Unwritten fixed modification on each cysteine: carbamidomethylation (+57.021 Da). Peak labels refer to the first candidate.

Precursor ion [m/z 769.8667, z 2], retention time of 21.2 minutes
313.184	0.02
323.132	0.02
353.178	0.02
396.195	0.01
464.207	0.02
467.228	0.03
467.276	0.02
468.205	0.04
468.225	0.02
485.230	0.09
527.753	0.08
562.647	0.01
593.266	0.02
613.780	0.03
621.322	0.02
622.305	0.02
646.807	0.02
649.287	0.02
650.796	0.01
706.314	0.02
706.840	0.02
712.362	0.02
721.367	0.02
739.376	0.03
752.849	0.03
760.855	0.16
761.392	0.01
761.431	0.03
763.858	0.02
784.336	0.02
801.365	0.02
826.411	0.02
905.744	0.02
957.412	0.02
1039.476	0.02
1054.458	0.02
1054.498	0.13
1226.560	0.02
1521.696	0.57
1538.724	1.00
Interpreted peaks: b3 (313.184), b4-NH3 (353.178), b5-H2O (467.228), b5-NH3 (468.205), b5 (485.230), y9++ (527.753), y11++ (613.780), y12++ (649.287), y6-H2O (721.367), y6 (739.376), parent-H2O++ (760.855), y7 (826.411), y9 (1054.498), y11 (1226.560), parent (1538.724)
Candidate: QLAGDPMSGDTYRK (fairly confident)
Mods: none
Error: -0.4 ppm
Backbone bonds with an ion: 5 of 13
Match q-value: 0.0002
Taxon: Caulobacter vibrioides
Order not fixed by the main ion series: Q1-L2, G4-D5, P6-M7, G9-K14

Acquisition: Species of origin: Caulobacter vibrioides NA1000. Recorded for this sample: strain: NA1000; medium: PYE. For digestion, trypsin was used. Measured on timsTOF Pro.